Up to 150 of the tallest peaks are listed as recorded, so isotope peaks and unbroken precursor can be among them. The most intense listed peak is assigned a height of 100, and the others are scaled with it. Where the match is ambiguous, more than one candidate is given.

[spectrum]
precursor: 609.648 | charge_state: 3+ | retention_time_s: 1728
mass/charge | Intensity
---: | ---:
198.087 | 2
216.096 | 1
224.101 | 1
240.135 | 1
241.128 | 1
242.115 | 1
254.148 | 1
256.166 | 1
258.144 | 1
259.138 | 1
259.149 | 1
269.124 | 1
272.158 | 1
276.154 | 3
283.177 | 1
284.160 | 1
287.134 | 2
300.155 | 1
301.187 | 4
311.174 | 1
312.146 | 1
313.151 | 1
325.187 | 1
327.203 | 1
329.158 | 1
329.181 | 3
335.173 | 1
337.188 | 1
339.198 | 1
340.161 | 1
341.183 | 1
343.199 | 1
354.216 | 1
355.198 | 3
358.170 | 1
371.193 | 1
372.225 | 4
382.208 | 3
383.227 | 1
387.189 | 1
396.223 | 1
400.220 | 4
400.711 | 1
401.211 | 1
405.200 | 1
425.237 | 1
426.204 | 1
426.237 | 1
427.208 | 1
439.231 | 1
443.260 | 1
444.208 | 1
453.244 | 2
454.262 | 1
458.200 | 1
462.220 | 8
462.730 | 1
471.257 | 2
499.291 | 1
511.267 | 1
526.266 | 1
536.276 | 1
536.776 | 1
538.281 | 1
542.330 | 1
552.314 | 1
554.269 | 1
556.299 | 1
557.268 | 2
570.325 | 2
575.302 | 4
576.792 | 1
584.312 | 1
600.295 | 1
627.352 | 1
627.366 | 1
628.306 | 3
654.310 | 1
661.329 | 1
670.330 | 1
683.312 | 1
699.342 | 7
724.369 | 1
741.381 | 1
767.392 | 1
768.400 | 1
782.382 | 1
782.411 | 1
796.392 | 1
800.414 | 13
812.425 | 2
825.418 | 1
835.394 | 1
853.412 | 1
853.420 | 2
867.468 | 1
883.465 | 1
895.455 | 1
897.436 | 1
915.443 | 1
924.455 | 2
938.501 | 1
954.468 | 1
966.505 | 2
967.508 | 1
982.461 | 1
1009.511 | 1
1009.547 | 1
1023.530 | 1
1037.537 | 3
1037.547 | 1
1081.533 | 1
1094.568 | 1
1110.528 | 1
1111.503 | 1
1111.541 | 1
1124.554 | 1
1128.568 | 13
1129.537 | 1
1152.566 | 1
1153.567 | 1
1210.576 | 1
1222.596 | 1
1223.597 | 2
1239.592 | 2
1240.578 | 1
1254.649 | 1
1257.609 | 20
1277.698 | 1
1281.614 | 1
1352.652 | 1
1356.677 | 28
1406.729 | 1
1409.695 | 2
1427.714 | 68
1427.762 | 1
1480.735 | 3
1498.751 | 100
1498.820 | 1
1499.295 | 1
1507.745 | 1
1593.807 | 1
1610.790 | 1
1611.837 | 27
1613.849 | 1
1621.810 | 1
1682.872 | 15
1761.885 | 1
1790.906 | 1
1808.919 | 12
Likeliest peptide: GSALAAVEGRDPQIGEEK
How sure: 0.99
Modified residues: none
Chemical formula: C76H127N23O29
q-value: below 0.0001
From protein: Elongation factor Tu (tufA, Q99QM0)
Location: 173-190
Taxon: Caulobacter vibrioides
Observed mass: 1825.922 Da
Stretches of unproven order: G1-S2, P12-Q13, E17-K18
Marked peaks: b3-H2O at 198.087; b3 at 216.096; internal ALA at 256.166; y2-H2O at 258.144; y2 at 276.154; internal AVE at 300.155; a4 at 301.187; b4-H2O at 311.174; internal ALAA at 327.203; internal GRD at 329.158; b4 at 329.181; internal SALA at 343.199; internal AAVE at 371.193; a5 at 372.225; b5-H2O at 382.208; y3-H2O at 387.189; internal PQIG at 396.223; b5 at 400.220; y7^2 at 400.711; y3 at 405.200; a6 at 443.260; y4-H2O at 444.208; b6-H2O at 453.244; internal EGRD at 458.200; y4 at 462.220; b6 at 471.257; y9^2 at 536.276; y9^2 iso1 at 536.776; a7 at 542.330; b7-H2O at 552.314; b7 at 570.325; y5 at 575.302; internal PQIGEE at 654.310; y12-NH3^2 at 670.330; b16-H2O^2 at 767.392; y7-H2O at 782.411; y7 at 800.414; y8-H2O at 897.436; y8 at 915.443; b11-H2O at 1009.511; y10-NH3 at 1111.541; y10 at 1128.568; y11-H2O at 1239.592; y11-NH3 at 1240.578; y11 at 1257.609; y12 at 1356.677; y13-H2O at 1409.695; y13 at 1427.714; y14-H2O at 1480.735; y14 at 1498.751; y15 at 1611.837; y16 at 1682.872

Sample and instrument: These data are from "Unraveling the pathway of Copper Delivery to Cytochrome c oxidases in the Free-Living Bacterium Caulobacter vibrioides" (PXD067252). Sample source (organism): Caulobacter vibrioides NA1000. The sample: strain: NA1000; material: whole cells. The protein sample was treated with trypsin for digestion. Instrument = timsTOF Pro.